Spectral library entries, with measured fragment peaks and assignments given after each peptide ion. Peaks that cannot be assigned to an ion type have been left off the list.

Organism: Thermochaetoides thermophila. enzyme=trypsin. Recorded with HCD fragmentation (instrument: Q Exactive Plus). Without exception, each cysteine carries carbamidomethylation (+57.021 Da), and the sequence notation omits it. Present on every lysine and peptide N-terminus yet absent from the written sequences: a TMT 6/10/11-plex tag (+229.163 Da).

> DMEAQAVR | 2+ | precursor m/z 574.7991
- 112.09 / 5 = imm. R-NH3
- 158.09 / 17 = y1-NH3
- 171.11 / 5 = int AV
- 175.12 / 92 = y1
- 200.10 / 9 = int AQ
- 230.17 / 35 = whole tag
- 257.16 / 17 = y2-NH3
- 274.19 / 6 = y2
- 328.20 / 11 = y3-NH3
- 345.20 / 32 = b1
- 345.22 / 7 = y3
- 448.24 / 4 = a2
- 473.28 / 5 = y4
- 476.24 / 16 = b2
- 544.32 / 43 = y5
- 565.79 / 20 = prec-H2O^2
- 577.28 / 10 = a3
- 605.28 / 65 = b3
- 673.36 / 13 = y6
- 676.32 / 52 = b4
- 858.38 / 7 = b6-NH3
- 875.41 / 100 = b6
- 946.48 / 6 = a7
- 974.48 / 31 = b7
Posterior probability: 0.99

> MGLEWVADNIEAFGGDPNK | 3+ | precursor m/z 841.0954
- 120.08 / 8 = imm. F
- 159.09 / 6 = imm. W
- 187.07 / 2 = int AD
- 191.12 / 2 = int AF-CO
- 200.14 / 2 = int NI-CO
- 205.10 / 2 = int FG
- 219.11 / 2 = int AF
- 228.13 / 2 = int NI
- 230.08 / 5 = int DN
- 230.17 / 8 = whole tag
- 243.13 / 3 = int LE
- 262.12 / 2 = int FGG
- 286.14 / 3 = int VAD
- 294.19 / 10 = y3^2
- 301.11 / 7 = int ADN
- 357.18 / 2 = int NIE
- 376.27 / 11 = y1
- 377.14 / 6 = int FGGD
- 400.18 / 2 = int VADN
- 414.20 / 2 = int ADNI
- 473.26 / 13 = y7-H2O^2
- 482.26 / 1 = y7^2
- 490.32 / 7 = y2
- 508.77 / 6 = y8-H2O^2
- 531.31 / 5 = b3
- 569.36 / 2 = y3-H2O
- 570.34 / 2 = y3-NH3
- 587.37 / 100 = y3
- 632.36 / 2 = a4
- 660.36 / 28 = b4
- 702.40 / 6 = y4
- 759.42 / 14 = y5
- 816.44 / 42 = y6
- 846.44 / 45 = b5
- 917.51 / 4 = a6
- 945.50 / 40 = b6
- 963.51 / 21 = y7
- 1016.54 / 16 = b7
- 1034.55 / 13 = y8
- 1131.57 / 18 = b8
- 1145.58 / 3 = y9-H2O
- 1163.59 / 12 = y9
- 1217.61 / 2 = a9
- 1245.61 / 28 = b9
- 1358.69 / 3 = b10
- 1359.70 / 3 = b10 isotope
- 1487.73 / 4 = b11
- 1488.74 / 4 = b11 isotope
- 1558.78 / 3 = b12
Posterior probability: 0.99

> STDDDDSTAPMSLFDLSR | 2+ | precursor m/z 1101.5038
- 120.08 / 8 = imm. F
- 173.09 / 33 = int TA
- 175.12 / 33 = y1
- 230.17 / 100 = whole tag
- 270.14 / 59 = int TAP
- 289.21 / 9 = a1
- 317.20 / 34 = b1
- 375.23 / 61 = y3
- 473.23 / 8 = y4-NH3
- 533.27 / 32 = b3
- 648.30 / 34 = b4
- 763.33 / 40 = b5
- 878.36 / 51 = b6
- 965.38 / 10 = b7
- 1065.54 / 29 = y9
- 1066.42 / 16 = b8
- 1092.50 / 40 = prec-H2O^2
- 1119.46 / 13 = b9-H2O
- 1136.56 / 16 = y10
- 1137.47 / 47 = b9
- 1324.65 / 50 = y12
- 1365.56 / 10 = b11
- 1439.67 / 23 = y13
- 1554.70 / 18 = y14
Posterior probability: 0.99

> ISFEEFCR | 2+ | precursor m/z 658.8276
- 102.05 / 6 = imm. E
- 112.09 / 10 = imm. R-NH3
- 120.08 / 41 = imm. F
- 133.04 / 21 = imm. C(cam)
- 158.09 / 15 = y1-NH3
- 175.12 / 53 = y1
- 230.17 / 100 = whole tag
- 315.26 / 36 = a1
- 318.12 / 29 = y2-NH3
- 343.25 / 43 = b1
- 430.29 / 21 = b2
- 465.19 / 8 = y3-NH3
- 482.22 / 19 = y3
- 549.36 / 6 = a3
- 577.35 / 14 = b3
- 611.26 / 14 = y4
- 706.39 / 29 = b4
- 807.44 / 7 = a5
- 835.44 / 54 = b5
- 974.40 / 12 = y7
- 982.51 / 13 = b6
Posterior probability: 0.99

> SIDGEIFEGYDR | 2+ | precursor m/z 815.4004
- 112.09 / 4 = imm. R-NH3
- 120.08 / 8 = imm. F
- 136.08 / 12 = imm. Y
- 158.09 / 5 = y1-NH3
- 175.12 / 65 = y1
- 230.17 / 32 = whole tag
- 273.12 / 17 = y2-NH3
- 277.12 / 4 = int FE
- 289.21 / 9 = a1
- 290.14 / 3 = y2
- 317.20 / 26 = b1
- 334.14 / 4 = int FEG
- 402.29 / 10 = a2
- 412.28 / 2 = b2-H2O
- 430.29 / 11 = b2
- 436.18 / 3 = y3-NH3
- 453.21 / 3 = y3
- 493.20 / 8 = y4-NH3
- 510.23 / 49 = y4
- 545.31 / 74 = b3
- 602.33 / 6 = b4
- 622.25 / 3 = y5-NH3
- 639.27 / 4 = y5
- 703.38 / 10 = a5
- 731.38 / 55 = b5
- 769.31 / 3 = y6-NH3
- 786.34 / 10 = y6
- 806.40 / 23 = prec-H2O^2
- 844.46 / 51 = b6
- 899.43 / 21 = y7
- 963.53 / 4 = a7
- 991.53 / 26 = b7
- 1028.46 / 3 = y8
- 1067.47 / 3 = y9-H2O
- 1085.49 / 100 = y9
- 1092.57 / 4 = a8
- 1120.57 / 32 = b8
- 1177.59 / 16 = b9
- 1182.51 / 2 = y10-H2O
- 1183.49 / 4 = y10-NH3
- 1200.51 / 24 = y10
- 1312.65 / 3 = a10
- 1313.59 / 19 = y11
- 1340.65 / 5 = b10
- 1455.67 / 30 = b11
Posterior probability: 0.99

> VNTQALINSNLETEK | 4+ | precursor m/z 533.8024
- 102.05 / 12 = imm. E
- 230.17 / 15 = whole tag
- 244.16 / 6 = y2-H2O^2
- 315.17 / 5 = int INS
- 316.12 / 8 = int NSN
- 329.24 / 10 = b1
- 376.27 / 100 = y1
- 429.21 / 9 = int INSN
- 443.28 / 26 = b2
- 487.31 / 7 = y2-H2O
- 505.32 / 44 = y2
- 526.32 / 7 = b3-H2O
- 544.33 / 20 = b3
- 606.36 / 100 = y3
- 672.39 / 38 = b4
- 715.43 / 6 = a5
- 717.40 / 24 = y4-H2O
- 726.40 / 6 = b5-NH3
- 735.41 / 43 = y4
- 743.42 / 80 = b5
- 839.48 / 7 = b6-NH3
- 856.51 / 45 = b6
- 969.59 / 15 = b7
- 1049.56 / 5 = y7
Posterior probability: 0.99